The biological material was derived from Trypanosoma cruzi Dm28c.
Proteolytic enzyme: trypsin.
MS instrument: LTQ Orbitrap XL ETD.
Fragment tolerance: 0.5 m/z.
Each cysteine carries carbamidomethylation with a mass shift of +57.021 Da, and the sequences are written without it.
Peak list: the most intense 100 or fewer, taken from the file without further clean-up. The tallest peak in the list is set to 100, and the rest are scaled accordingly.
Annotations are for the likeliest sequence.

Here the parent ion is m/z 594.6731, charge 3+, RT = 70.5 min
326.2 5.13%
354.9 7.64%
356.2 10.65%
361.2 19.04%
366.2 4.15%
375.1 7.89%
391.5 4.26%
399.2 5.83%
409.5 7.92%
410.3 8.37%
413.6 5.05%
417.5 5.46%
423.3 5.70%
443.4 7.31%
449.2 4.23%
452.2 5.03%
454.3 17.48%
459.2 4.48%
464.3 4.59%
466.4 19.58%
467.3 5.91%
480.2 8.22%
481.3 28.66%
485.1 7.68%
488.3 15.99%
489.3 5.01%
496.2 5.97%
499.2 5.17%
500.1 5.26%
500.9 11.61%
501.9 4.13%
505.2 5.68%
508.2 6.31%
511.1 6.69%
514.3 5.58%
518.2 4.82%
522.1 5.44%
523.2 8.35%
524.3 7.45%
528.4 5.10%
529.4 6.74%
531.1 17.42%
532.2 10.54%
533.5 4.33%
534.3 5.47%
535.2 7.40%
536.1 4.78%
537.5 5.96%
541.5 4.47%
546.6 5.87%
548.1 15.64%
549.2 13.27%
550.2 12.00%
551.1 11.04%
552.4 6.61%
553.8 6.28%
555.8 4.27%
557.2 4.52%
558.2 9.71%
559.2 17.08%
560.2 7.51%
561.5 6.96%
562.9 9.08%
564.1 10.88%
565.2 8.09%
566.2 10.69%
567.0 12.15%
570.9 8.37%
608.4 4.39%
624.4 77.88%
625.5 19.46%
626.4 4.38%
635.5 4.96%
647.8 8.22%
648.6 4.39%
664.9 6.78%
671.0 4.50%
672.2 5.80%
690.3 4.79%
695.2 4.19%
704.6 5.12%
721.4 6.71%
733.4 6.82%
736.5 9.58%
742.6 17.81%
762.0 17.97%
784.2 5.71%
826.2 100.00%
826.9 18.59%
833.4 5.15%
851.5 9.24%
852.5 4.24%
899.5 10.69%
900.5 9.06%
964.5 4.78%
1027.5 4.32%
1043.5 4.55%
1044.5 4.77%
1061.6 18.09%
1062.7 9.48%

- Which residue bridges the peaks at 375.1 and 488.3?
  The residue matching the gap of 113.2 is leucine or isoleucine (L/I), residue mass 113.1.

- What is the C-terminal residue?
  Leucine or isoleucine (L/I)

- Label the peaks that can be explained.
  375.1,y3+
488.3,y4+
736.5,y6+
851.5,y7+
964.5,y8+
1061.6,y9+
742.6,y13++
624.4,b6+
721.4,b7+
361.2,b7++
466.4,b9++
647.8,b12++
762.0,b14++
826.2,b15++
489.3,y4+ isotope
625.5,b6+ isotope
852.5,y7+ isotope
1062.7,y9+ isotope

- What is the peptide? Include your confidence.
  1) GLKPDIPPLDTFLDKL 99%

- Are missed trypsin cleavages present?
  1, located after K15.

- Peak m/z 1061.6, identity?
  m/z 1061.6 is labelled y9+, which refers to the last 9 residues (PLDTFLDKL), charge 1+.